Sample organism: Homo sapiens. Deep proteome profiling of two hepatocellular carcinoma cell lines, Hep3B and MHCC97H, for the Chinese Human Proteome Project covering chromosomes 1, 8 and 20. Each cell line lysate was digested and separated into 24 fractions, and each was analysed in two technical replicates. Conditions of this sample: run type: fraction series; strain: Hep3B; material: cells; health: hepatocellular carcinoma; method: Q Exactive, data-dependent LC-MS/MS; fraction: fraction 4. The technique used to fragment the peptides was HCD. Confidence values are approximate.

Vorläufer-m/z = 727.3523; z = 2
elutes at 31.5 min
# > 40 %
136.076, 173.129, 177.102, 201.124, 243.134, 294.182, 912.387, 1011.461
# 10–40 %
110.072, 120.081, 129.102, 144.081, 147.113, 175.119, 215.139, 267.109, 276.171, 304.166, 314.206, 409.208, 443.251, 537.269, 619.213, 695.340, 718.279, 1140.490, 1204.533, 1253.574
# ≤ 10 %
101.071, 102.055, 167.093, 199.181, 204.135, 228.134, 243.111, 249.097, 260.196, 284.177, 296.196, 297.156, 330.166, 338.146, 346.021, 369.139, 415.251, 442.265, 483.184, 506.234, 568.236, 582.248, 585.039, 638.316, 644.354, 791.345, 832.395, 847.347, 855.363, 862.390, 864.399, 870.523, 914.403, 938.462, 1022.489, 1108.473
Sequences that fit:
- SLLEVGC[Carbamidomethyl]GTGAN[Deamidated]FK	0.99
PTMs: carbamidomethylation on C7 and deamidation on N12
Molecular formula: C62H100N16O22S
Precursor error: -1.3 ppm
Backbone bonds with an ion: 11 of 13
Protein match: Thiol S-methyltransferase TMT1A (TMT1A, Q9H8H3)
Residues: 73-86
Precursor neutral mass: 1452.690 Da
Stretches of unproven order: S1-L2, G10-A11
Annotation: 147.113 -> y1; 294.182 -> y2; 409.208 -> y3; 537.269 -> y5; 638.316 -> y6; 695.340 -> y7; 855.363 -> y8; 912.387 -> y9; 1011.461 -> y10; 506.234 -> y10^2; 1140.490 -> y11; 1253.574 -> y12; 201.124 -> b2; 314.206 -> b3; 443.251 -> b4; 129.102 -> y1-18; 276.171 -> y2-18; 296.196 -> b3-18; 173.129 -> a2; 215.139 -> int. LE-28; 243.134 -> int. LE; 102.055 -> Imm-E; 120.081 -> Imm-F